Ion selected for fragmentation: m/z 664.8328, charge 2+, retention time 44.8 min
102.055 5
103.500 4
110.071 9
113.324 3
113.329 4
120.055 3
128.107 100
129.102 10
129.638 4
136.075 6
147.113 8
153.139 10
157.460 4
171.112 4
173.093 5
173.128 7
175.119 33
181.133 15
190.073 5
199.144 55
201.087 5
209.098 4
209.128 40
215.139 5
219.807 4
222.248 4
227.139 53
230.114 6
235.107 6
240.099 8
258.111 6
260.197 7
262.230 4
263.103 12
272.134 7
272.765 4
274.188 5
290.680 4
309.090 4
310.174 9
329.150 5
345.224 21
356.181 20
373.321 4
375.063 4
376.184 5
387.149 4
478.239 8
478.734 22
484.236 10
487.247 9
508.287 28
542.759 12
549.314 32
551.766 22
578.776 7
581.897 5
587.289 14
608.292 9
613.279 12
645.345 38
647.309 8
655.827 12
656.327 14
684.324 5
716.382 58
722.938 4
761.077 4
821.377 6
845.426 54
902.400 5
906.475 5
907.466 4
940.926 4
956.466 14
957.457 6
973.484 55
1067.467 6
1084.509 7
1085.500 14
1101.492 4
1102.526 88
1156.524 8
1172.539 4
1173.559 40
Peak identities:
mz,ion
102.055,Imm-E
110.071,Imm-H
128.107,a1
136.075,Imm-Y
171.112,int. AV
173.093,int. AE-CO
175.119,y1
199.144,a2
201.087,int. AE
209.128,b2-H2O
227.139,b2
235.107,int. YA
274.188,y2
345.224,y3
356.181,b3
387.149,int. EQE
478.239,y8-H2O++
478.734,y8-NH3++
484.236,b4
487.247,y8++
508.287,y4
542.759,y9-H2O++
551.766,y9++
578.776,y10-NH3++
587.289,y10++
613.279,b5
645.345,y5
655.827,precursor-H2O++
656.327,a6
684.324,b6
716.382,y6
821.377,b7
845.426,y7
956.466,y8-NH3
973.484,y8
1084.509,y9-H2O
1085.500,y9-NH3
1102.526,y9
1173.559,y10
Top candidate: [Acetyl]-LAEQEAHYAVR, 0.99
Modifications: acetylation on the N-terminus
Molecular formula: C58H89N17O19
Precursor mass error: -0.8 ppm
Share of listed intensity explained: 76%
Bonds covered: 10 of 10
Taxon: Homo sapiens
Measured neutral mass: 1327.651 Da

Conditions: Source organism: Homo sapiens. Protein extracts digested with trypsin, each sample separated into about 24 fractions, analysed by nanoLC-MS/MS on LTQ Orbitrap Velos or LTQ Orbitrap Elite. The sample was digested using trypsin. These are HCD spectra.